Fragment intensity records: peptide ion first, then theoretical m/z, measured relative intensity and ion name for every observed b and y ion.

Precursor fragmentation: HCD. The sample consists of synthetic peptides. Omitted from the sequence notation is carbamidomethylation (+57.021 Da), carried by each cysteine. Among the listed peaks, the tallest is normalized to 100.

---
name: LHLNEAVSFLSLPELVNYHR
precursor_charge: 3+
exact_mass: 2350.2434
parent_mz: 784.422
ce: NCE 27
mz_values: [175.119,251.150,312.178,364.234,389.216,432.732,475.241,478.277,506.267,514.270,562.809,570.812,589.284,606.325,607.320,614.328,670.870,678.357,688.353,775.914,777.425,787.920,801.437,864.457,872.973,930.479,937.494,994.515,1011.526,1027.532,1051.057,1124.610,1140.616,1211.642,1227.648,1324.726,1340.732]
intensity_values: [4,14,2,6,1,3,3,2,5,51,6,6,8,8,5,3,1,5,10,1,15,2,7,10,2,5,2,7,12,100,7,5,5,8,13,5,2]
annotation: ["y1","b2","y2","b3","b7++","b8++","y3","b4","b9++","y8++","b10++","y9++","y4","b11++","b5","y10++","y11++","b6","y5","b14++","b7","y13++","y6","b8","y15++","y7","y16++","y17++","b9","y8","y18++","b10","y9","b11","y10","b12","y11"]

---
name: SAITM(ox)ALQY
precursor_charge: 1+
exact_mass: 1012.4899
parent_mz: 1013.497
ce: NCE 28
mz_values: [182.081,310.140,373.208,520.244,591.281,641.296,704.365,742.344,832.423]
intensity_values: [3,10,15,21,100,9,50,7,22]
annotation: ["y1","y2","b4","b5","b6","y5","b7","y6","b8"]

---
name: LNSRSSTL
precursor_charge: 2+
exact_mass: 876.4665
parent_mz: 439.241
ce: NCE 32
mz_values: [132.102,228.134,233.150,471.267,558.299,563.315,645.331,650.347,746.379,764.390]
intensity_values: [28,8,10,4,2,4,15,66,28,100]
annotation: ["y1","b2","y2","b4","b5","y5","b6","y6","b7","y7"]

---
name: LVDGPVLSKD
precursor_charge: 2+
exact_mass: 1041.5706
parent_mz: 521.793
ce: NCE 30
mz_values: [134.045,213.160,262.140,328.187,329.692,349.172,462.256,482.261,561.324,581.329,658.377,715.398,830.425,929.494]
intensity_values: [5,35,7,7,2,12,13,11,1,2,10,25,100,14]
annotation: ["y1","b2","y2","b3","y6++","y3","y4","b5","y5","b6","y6","y7","y8","y9"]

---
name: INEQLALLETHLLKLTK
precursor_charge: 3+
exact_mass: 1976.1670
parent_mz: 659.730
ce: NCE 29
mz_values: [147.113,228.134,248.160,357.177,361.245,426.787,477.311,485.235,489.340,541.832,598.374,602.424,654.916,669.357,690.435,715.508,746.977,782.441,811.006,852.567,875.527,916.038,932.549,953.614,1082.657,1195.741,1262.674,1308.825,1379.862,1492.946]
intensity_values: [15,67,14,33,14,4,7,15,11,8,23,8,35,7,91,8,78,5,41,10,100,5,96,14,18,17,3,11,9,3]
annotation: ["y1","b2","y2","b3","y3","y7++","y8++","b4","y4","y9++","y10++","y5","y11++","b6","y12++","y6","y13++","b7","y14++","y7","y15++","b16++","y16++","y8","y9","y10","b11","y11","y12","y13"]

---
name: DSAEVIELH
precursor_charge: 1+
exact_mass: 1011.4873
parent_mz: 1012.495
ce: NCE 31
mz_values: [156.077,269.161,274.103,398.203,403.146,502.214,511.287,610.356,615.298,744.341]
intensity_values: [100,62,12,37,84,79,27,5,22,14]
annotation: ["y1","y2","b3","y3","b4","b5","y4","y5","b6","b7"]

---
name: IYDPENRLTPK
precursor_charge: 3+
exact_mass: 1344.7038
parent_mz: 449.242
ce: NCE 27
mz_values: [147.113,244.166,277.155,345.213,364.724,392.182,477.772,535.285,616.817,728.441,857.484,954.537]
intensity_values: [3,20,5,1,3,3,100,50,63,2,1,5]
annotation: ["y1","y2","b2","y3","y6++","b3","y8++","y9++","y10++","y6","y7","y8"]

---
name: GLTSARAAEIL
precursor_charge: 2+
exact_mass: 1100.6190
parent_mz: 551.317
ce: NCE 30
mz_values: [132.102,171.113,245.186,272.160,429.227,485.769,728.405,743.441,830.473,857.448,931.521,970.532]
intensity_values: [57,18,28,6,8,4,11,11,20,100,25,35]
annotation: ["y1","b2","y2","b3","b9++","b10++","b8","y7","y8","b9","y9","b10"]

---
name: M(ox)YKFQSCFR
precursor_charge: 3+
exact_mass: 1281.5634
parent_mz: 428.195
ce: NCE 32
mz_values: [175.119,241.613,285.129,293.638,311.106,322.187,401.184,482.218,486.740,569.250,586.269,697.309,844.377,972.472]
intensity_values: [70,5,4,3,4,55,27,60,14,100,2,28,32,1]
annotation: ["y1","y3++","y4++","b4++","b2","y2","b6++","y3","y7++","y4","b4","y5","y6","y7"]

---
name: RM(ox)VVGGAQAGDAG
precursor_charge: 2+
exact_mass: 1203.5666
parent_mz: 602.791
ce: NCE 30
mz_values: [147.076,262.103,304.144,308.665,319.125,344.184,390.162,403.212,408.213,443.732,472.243,502.281,518.221,529.756,559.302,565.275,616.324,687.361,703.301,802.369,815.419,886.456,943.478,1058.505]
intensity_values: [33,9,4,6,7,59,19,17,77,66,14,62,5,30,15,6,36,72,3,2,100,33,17,24]
annotation: ["y2","y3","b2","b6++","y4","b7++","y5","b3","b8++","b9++","b10++","b4","y6","b11++","b5","b12++","b6","b7","y9","y10","b8","b9","b10","b11"]

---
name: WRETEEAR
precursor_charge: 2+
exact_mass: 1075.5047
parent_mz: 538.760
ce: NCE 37
mz_values: [175.119,246.156,343.188,375.199,416.185,445.720,472.230,504.241,605.289,702.321,734.332,831.363,902.400]
intensity_values: [100,81,16,31,12,21,10,9,39,52,89,92,30]
annotation: ["y1","y2","b2","y3","b6++","y7++","b3","y4","y5","b5","y6","b6","b7"]